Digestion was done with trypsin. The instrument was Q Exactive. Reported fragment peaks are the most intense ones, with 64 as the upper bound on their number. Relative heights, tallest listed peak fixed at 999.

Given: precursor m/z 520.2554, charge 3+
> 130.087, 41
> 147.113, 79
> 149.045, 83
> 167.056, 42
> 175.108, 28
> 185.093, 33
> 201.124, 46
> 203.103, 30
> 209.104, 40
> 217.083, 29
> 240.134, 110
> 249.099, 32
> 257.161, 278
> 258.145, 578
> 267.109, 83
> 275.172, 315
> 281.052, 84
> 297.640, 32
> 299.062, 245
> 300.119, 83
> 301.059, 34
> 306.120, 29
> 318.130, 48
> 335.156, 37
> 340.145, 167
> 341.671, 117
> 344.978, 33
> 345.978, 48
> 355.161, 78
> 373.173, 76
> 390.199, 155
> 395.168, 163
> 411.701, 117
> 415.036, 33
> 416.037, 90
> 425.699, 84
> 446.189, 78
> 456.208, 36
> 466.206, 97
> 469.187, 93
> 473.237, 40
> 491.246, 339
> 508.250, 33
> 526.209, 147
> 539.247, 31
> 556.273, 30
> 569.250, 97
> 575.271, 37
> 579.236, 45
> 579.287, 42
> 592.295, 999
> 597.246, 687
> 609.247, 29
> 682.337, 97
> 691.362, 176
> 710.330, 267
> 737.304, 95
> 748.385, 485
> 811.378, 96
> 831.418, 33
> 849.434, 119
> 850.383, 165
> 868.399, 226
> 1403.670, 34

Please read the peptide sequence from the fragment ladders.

With a charge of 3+, the precursor at m/z 520.2554 amounts to 1557.744 Da as a neutral molecule.

With water plus a proton (19.018) as the starting point, the y ladder from the C-terminus reads:
y1 147.113: +128.095 = K
y2 275.172: +128.059 = Q
y3 390.199: +115.027 = D
y4 491.246: +101.047 = T
y5 592.295: +101.049 = T
y6 691.362: +99.067 = V
y7 748.385: +57.023 = G
y8 849.434: +101.049 = T
How far from the last y ion to MH+? 709.32 = a gap, left open

The b ions, taken from the N-terminus, build up from a proton (1.007):
b? 340.145: +339.138 = a gap, left open
b? 469.187: +129.042 = E
b? 526.209: +57.022 = G
b? 597.246: +71.037 = A
b? 710.330: +113.084 = L/I
b? 811.378: +101.048 = T
b? 868.399: +57.021 = G

Putting the steps together: [339.138]EGALTGVTTDQK. This is not a full sequence. Leu and Ile weigh the same, so both are written L.

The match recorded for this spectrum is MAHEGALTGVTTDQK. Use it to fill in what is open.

- MAH: calculated 339.137, observed 339.138
The whole peptide comes to 1557.746 Da, against 1557.744 measured.

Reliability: very strong
Peak identities: y(1)-17 = 130.09 | y(1) = 147.11 | int TT-28 = 175.11 | int TT-18 = 185.09 | int VT = 201.12 | int TT = 203.10 | int AH = 209.10 | int TD = 217.08 | int HE-18 = 249.10 | y(2)-18 = 257.16 | y(2)-17 = 258.15 | int HE = 267.11 | y(2) = 275.17 | int TTD-18 = 300.12 | int TTD = 318.13 | b(3) = 340.15 | y(3)-17 = 373.17 | y(3) = 390.20 | int AHEG = 395.17 | b(9)-18(2+) = 425.70 | int TTDQ = 446.19 | b(4) = 469.19 | y(4)-18 = 473.24 | y(4) = 491.25 | b(5) = 526.21 | a(6) = 569.25 | y(5)-17 = 575.27 | b(6)-18 = 579.24 | y(5) = 592.30 | b(6) = 597.25 | a(7) = 682.34 | y(6) = 691.36 | b(7) = 710.33 | y(7) = 748.39 | b(8) = 811.38 | y(8)-18 = 831.42 | y(8) = 849.43 | b(9)-18 = 850.38 | b(9) = 868.40